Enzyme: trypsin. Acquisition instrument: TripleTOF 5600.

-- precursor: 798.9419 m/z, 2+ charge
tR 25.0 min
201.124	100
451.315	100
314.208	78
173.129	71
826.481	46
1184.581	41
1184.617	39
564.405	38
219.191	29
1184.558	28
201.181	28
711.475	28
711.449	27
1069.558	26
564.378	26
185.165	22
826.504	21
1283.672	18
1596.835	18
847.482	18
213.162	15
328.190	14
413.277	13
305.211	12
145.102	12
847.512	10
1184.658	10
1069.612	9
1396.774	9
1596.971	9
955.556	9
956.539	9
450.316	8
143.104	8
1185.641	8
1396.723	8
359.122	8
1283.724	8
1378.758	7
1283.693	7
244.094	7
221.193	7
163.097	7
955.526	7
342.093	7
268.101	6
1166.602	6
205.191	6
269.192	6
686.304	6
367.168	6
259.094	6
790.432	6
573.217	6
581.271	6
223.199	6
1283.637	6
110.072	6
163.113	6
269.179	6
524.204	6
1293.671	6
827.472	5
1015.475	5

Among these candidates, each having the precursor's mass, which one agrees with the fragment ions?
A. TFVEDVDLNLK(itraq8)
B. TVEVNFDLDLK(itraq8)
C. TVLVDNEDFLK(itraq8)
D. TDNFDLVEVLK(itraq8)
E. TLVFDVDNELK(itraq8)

C, which is TVLVDNEDFLK(itraq8).

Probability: 99%
Fragment matches: 173.13 [a2], 185.17 [internal VL-CO], 201.12 [b2], 213.16 [internal VL], 244.09 [internal NE], 314.21 [b3], 328.19 [internal LVD], 359.12 [internal DNE], 413.28 [b4], 451.32 [y1], 564.41 [y2], 711.48 [y3], 790.43 [parent-NH3 2+], 826.50 [y4], 1015.48 [b9-H2O], 1166.60 [y7-H2O], 1184.62 [y7], 1283.67 [y8], 1378.76 [y9-H2O], 1396.77 [y9]